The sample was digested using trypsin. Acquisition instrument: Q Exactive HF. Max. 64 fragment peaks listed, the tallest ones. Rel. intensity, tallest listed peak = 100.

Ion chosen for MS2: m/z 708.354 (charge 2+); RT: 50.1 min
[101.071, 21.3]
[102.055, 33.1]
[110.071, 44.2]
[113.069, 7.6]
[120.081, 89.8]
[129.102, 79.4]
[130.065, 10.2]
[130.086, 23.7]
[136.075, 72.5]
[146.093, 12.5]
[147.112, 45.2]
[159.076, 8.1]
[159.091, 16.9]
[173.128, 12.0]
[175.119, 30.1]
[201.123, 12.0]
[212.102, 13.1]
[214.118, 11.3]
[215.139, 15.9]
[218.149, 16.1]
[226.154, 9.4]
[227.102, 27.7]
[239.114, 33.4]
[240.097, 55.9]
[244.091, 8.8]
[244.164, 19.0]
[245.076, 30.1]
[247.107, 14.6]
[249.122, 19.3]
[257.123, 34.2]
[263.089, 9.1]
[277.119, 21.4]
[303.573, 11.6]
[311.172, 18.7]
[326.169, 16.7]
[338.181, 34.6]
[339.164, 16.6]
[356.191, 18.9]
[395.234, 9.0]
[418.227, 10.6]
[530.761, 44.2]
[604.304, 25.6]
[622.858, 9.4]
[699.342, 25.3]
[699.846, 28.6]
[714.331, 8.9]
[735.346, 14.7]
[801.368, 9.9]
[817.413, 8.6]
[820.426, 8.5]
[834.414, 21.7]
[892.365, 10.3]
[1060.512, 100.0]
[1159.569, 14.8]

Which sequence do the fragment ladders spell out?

The precursor, m/z 708.354 with charge state 2+, has neutral mass 1414.693 Da.

Series: y; read from: C-terminus; start: water plus a proton (19.018):
y1 147.112: +128.094 = K
y2 218.149: +71.037 = A
y4 418.227: +200.078 = perhaps A + E (order unknown)
y5 604.304: +186.077 = W
y6 735.346: +131.042 = M
y7 834.414: +99.068 = V
y9 1060.512: +226.098 = perhaps E + P (order unknown)
y10 1159.569: +99.057 = V
Last y -> MH+ (whole peptide): 256.13 = tentatively Q + Q

Take a proton (1.007) as the start and read the b series from the N-terminus:
b2 257.123: +256.116 = tentatively Q + Q
b3 356.191: +99.068 = V

These singly charged ions give only part of the sequence: <gap 256.116>V<gap 226.098>VMW<gap 200.078>AK.

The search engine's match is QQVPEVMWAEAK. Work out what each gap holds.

QQ weighs 256.117, for the gap of 256.116.
PE weighs 226.095, for the gap of 226.098.
AE weighs 200.080, for the gap of 200.078.
Peptide mass: 1414.691 Da (calculated).

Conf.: near certain
Marked peaks: 101.07 -> a1; 102.06 -> Imm-E; 129.10 -> y1-H2O; 130.09 -> y1-NH3; 147.11 -> y1; 159.09 -> Imm-W; 201.12 -> y2-NH3; 218.15 -> y2; 227.10 -> PE internal; 239.11 -> b2-H2O; 240.10 -> b2-NH3; 257.12 -> b2; 326.17 -> VPE internal; 338.18 -> b3-H2O; 339.16 -> b3-NH3; 356.19 -> b3; 418.23 -> y4; 530.76 -> y9 2+; 604.30 -> y5; 699.34 -> precursor-H2O 2+; 699.85 -> precursor-H2O 2+ isotope; 735.35 -> y6; 834.41 -> y7; 1060.51 -> y9; 1159.57 -> y10